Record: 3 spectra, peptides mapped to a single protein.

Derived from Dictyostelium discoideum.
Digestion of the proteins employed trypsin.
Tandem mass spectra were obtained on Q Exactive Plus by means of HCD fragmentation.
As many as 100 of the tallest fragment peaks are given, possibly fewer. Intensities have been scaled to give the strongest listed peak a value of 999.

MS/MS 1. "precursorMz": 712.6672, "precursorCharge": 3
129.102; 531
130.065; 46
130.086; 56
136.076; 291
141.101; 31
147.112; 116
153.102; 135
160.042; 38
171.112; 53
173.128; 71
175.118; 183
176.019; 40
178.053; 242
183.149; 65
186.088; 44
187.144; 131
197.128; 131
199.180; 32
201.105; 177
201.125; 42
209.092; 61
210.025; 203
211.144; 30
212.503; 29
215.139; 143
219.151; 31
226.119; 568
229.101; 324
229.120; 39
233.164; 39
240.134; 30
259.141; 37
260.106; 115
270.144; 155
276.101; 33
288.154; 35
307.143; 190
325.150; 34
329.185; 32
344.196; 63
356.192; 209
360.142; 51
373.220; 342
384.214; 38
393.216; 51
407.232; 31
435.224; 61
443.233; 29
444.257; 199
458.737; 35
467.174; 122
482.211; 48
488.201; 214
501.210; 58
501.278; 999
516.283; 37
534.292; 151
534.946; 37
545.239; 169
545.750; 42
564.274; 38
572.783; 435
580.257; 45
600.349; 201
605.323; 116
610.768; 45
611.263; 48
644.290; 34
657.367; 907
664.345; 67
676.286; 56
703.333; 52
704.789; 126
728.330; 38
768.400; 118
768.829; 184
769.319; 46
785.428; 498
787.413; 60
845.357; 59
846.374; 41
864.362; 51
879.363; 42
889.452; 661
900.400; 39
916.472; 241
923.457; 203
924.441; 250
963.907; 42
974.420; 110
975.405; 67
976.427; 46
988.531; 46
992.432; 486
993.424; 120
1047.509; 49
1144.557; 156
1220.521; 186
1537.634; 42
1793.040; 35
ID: ITGGNDTEGFPMMQGVGAPTR [99%]
Peak annotations: y5+ = 501.278, y7+ = 657.367, GAP internal = 226.119, y8+ = 785.428, b10+ = 992.432, y11++ = 572.783, y3+ = 373.220, PM internal = 229.101, y9+ = 916.472, PMMQ internal = 488.201, y3-NH3+ = 356.192, y6+ = 600.349, y4+ = 444.257, b12+ = 1220.521, y1+ = 175.118, PM-CO internal = 201.105, y11+ = 1144.557, APT internal = 270.144, b2+ = 215.139, a2+ = 187.144, b2-H2O+ = 197.128, y8-NH3+ = 768.400, MQ internal = 260.106, b10-H2O+ = 974.420, b10-NH3+ = 975.405, b9+ = 845.357, PMM internal = 360.142, y8++ = 393.216, y10+ = 1047.509, QG internal = 186.088, y11-NH3++ = 564.274, y8-H2O++ = 384.214, y2-NH3+ = 259.141, y9++ = 458.737, PMMQGV internal = 644.290, b4+ = 329.185

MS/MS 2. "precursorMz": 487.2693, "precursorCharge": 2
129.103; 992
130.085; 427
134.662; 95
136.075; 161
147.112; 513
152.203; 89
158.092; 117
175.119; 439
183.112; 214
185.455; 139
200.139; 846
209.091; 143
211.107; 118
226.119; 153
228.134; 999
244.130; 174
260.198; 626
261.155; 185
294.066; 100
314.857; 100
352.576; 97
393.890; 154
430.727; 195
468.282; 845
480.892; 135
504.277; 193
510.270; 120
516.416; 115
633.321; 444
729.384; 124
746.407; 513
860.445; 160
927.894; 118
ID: INIEDKNK [99%]
Peak annotations: b2+ = 228.134, y1-H2O+ = 129.103, a2+ = 200.139, y1+ = 147.112, y6+ = 746.407, y5+ = 633.321, y1-NH3+ = 130.085, y7++ = 430.727, y4+ = 504.277, y2+ = 261.155, y2-NH3+ = 244.130, y7+ = 860.445, y6-NH3+ = 729.384, b2-NH3+ = 211.107

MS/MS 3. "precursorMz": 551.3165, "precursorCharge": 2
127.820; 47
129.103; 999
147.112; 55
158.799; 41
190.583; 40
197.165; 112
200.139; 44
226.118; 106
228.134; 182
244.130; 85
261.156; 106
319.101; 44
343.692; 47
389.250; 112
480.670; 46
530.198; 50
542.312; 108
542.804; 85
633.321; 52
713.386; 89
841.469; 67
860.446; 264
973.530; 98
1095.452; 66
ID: KINIEDKNK [99%]
Peak annotations: y1-H2O+ = 129.103, y7+ = 860.446, y3+ = 389.250, precursor-H2O++ = 542.312, y2+ = 261.156, y8+ = 973.530, b6+ = 713.386, precursor-NH3++ = 542.804, y2-NH3+ = 244.130, b7+ = 841.469, y1+ = 147.112, y5+ = 633.321

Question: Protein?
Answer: Small ribosomal subunit protein eS6 (rps6, Q54UU3).

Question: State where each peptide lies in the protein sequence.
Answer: KINIEDKNK (15-23), INIEDKNK (16-23), ITGGNDTEGFPMMQGVGAPTR (52-72).

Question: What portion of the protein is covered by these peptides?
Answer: covered=30; length=236 residues; coverage=13%